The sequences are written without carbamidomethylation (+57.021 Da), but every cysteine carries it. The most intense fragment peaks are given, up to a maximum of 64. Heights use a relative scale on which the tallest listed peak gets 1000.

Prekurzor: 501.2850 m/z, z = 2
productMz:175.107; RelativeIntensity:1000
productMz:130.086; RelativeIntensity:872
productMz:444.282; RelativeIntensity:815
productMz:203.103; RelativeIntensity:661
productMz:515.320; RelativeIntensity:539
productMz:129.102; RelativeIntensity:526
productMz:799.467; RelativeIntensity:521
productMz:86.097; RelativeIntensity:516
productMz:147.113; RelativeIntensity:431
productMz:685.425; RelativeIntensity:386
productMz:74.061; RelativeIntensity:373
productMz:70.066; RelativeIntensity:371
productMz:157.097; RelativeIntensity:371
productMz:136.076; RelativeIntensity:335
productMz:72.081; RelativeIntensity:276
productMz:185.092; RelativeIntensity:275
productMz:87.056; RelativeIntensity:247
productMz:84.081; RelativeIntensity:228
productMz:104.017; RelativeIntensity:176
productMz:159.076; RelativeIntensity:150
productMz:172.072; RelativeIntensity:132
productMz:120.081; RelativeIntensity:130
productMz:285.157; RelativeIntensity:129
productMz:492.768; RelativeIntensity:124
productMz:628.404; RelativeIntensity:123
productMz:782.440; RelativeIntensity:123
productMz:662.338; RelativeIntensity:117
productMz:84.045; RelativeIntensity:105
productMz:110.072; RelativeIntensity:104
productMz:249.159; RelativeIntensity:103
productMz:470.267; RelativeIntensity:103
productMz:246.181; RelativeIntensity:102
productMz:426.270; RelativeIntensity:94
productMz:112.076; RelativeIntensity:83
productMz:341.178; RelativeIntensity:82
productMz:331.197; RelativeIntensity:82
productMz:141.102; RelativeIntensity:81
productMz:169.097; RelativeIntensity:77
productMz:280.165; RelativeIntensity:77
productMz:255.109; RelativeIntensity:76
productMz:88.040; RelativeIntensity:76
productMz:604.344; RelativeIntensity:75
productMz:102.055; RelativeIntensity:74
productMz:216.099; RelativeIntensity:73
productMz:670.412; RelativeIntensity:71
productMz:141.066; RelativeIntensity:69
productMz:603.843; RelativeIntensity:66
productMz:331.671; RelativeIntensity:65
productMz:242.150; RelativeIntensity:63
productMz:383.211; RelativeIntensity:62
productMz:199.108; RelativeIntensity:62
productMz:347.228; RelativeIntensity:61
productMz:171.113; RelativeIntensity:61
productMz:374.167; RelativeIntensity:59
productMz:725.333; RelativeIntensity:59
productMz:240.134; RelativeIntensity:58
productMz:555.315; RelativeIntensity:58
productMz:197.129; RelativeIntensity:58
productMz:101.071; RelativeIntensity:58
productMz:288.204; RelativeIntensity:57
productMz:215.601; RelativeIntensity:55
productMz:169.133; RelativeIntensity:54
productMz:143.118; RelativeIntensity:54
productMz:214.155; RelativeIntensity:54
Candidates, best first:
#1 TTNGLAPTVK (confidence 99%)
Mods: none; Elemental formula: C43H76N12O15; Theoretical neutral mass: 1000.5553 Da; Precursor error: +0.1 ppm; Protein match: Glyceraldehyde-3-phosphate dehydrogenase (GAP, D7FSU9); Location: 195-204; Cleavage: one end was not made by the enzyme
Ions assigned: 70.066 is imm(P), 72.081 is imm(V), 74.061 is a(1), 84.081 is imm(K-NH3), 86.097 is imm(L/I), 87.056 is imm(N), 129.102 is y(1)-H2O, 130.086 is y(1)-NH3, 141.102 is internal AP-CO, 143.118 is internal GL-CO, 147.113 is y(1), 169.097 is internal AP, 171.113 is internal GL, 172.072 is internal NG, 175.107 is a(2), 185.092 is b(2)-H2O, 199.108 is internal PT, 203.103 is b(2), 216.099 is internal TN, 242.150 is internal GLA, 246.181 is y(2), 249.159 is y(5)-H2O++, 285.157 is internal NGL, 347.228 is y(3), 374.167 is b(4), 426.270 is y(4)-H2O, 444.282 is y(4), 492.768 is p-NH3++, 515.320 is y(5), 628.404 is y(6), 685.425 is y(7), 782.440 is y(8)-NH3, 799.467 is y(8)

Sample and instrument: The sample was prepared from Ectocarpus siliculosus. Histones acid-extracted from isolated nuclei, TCA-precipitated, separated on 14% SDS-PAGE; bands excised and digested with trypsin/LysC (or chymotrypsin, ArgC, elastase); nanoLC-MS/MS on Q Exactive HF-X or TripleTOF 6600, Mascot search. Conditions of this sample: strain: Ec32; material: histones from isolated nuclei; extract: acid-extracted histones, SDS-PAGE gel band, protease digest. The sample was digested using trypsin. These are HCD spectra acquired on Q Exactive HF-X.